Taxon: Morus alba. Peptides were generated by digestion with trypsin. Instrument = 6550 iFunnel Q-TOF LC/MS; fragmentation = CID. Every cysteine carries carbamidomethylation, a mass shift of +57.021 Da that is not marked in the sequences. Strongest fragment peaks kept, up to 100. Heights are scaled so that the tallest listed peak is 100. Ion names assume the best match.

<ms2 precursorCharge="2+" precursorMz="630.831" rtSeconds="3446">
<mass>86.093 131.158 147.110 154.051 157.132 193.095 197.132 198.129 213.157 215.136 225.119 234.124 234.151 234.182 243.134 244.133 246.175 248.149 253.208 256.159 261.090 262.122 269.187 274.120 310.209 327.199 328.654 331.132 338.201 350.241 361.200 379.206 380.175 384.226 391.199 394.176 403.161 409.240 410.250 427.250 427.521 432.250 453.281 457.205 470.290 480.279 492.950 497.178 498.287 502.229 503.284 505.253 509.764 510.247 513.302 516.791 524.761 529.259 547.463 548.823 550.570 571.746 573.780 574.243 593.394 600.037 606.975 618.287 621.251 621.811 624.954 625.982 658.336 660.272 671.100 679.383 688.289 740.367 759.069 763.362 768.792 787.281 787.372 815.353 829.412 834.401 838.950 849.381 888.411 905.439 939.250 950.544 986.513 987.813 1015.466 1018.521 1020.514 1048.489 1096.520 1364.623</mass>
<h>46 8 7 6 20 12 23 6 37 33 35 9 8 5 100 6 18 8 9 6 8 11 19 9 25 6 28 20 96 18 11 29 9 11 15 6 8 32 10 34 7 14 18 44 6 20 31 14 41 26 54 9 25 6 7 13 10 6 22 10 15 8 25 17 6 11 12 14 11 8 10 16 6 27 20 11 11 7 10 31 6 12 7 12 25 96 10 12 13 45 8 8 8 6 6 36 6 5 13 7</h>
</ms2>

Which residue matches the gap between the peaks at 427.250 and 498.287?
A difference of 71.037 is observed; it matches alanine (A), residue mass 71.037.

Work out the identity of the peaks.
147.11 is y_1+; 215.14 is a_2+; 243.13 is b_2+; 261.09 is internal-ME; 274.12 is internal-AAM; 338.20 is b_3-H2O+; 403.16 is internal-AAME; 409.24 is b_4-H2O+; 427.25 is b_4+; 432.25 is y_4+; 480.28 is b_5-H2O+; 498.29 is b_5+; 503.28 is y_5+; 509.76 is y_10++; 740.37 is b_7-H2O+; 763.36 is y_7+; 829.41 is b_8+; 834.40 is y_8+; 888.41 is y_9-NH3+; 905.44 is y_9+; 1015.47 is b_10+; 1018.52 is y_10+; 1096.52 is b_11-H2O+

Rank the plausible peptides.
ELLAAMEAADVK
Match probability: 0.99

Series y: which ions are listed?
y1, y4, y5, y7, y8, y9 and y10.

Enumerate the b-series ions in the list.
b2, b4, b5, b8 and b10.

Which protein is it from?
Auxin-responsive protein (L484_011267, W9SFC7, Morus notabilis), residues 316 to 327.